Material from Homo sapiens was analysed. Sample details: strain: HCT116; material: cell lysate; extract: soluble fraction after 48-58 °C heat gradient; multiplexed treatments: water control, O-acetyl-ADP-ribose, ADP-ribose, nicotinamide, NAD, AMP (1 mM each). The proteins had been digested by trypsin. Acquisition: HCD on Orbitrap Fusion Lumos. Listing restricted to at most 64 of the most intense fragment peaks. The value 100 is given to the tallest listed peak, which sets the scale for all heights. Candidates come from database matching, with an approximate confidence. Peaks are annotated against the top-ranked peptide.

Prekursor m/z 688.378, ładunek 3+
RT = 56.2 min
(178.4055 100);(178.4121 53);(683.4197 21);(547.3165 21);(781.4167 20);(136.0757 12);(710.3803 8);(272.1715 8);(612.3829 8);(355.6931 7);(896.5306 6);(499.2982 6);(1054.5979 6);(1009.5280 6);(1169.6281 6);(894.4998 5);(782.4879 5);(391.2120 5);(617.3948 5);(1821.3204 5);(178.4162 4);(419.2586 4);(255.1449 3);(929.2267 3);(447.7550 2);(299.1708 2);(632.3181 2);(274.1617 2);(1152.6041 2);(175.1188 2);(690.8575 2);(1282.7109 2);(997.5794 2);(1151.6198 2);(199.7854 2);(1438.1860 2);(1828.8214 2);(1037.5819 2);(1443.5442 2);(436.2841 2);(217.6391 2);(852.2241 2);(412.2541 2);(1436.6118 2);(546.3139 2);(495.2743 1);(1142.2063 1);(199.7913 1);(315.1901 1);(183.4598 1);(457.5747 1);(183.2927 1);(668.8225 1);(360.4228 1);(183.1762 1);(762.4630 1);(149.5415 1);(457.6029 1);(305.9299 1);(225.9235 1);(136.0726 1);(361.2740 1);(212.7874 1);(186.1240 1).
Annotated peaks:
  136.08 immonium Y
  175.12 y1
  255.14 y2-NH3
  272.17 y2
  299.17 internal AIN
  412.25 internal AINI
  419.26 b1
  499.30 y4
  547.32 b2
  612.38 y5
  683.42 y6
  710.38 b3
  781.42 b4
  782.49 y7
  894.50 b5
  896.53 y8
  997.58 y9
  1009.53 b6
  1037.58 y10-NH3
  1054.60 y10
  1151.62 y11-H2O
  1152.60 y11-NH3
  1169.63 y11
  1282.71 y12
Top hit: (tmtpro)-NQYALDGTNVAINIPR (prob. 99%)
Mods: a TMTpro tag on the N-terminus
Molecular formula: C84[13C]7H148N24[15N]2O28
Monoisotopic mass: 2062.1132 Da
Matched intensity: 41%
Backbone bonds with an ion: 14 of 15
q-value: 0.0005
Source protein: HAUS augmin-like complex subunit 6 (HAUS6, Q7Z4H7)
Residues: 263-278
Taxon: Homo sapiens
Observed mass: 2062.112 Da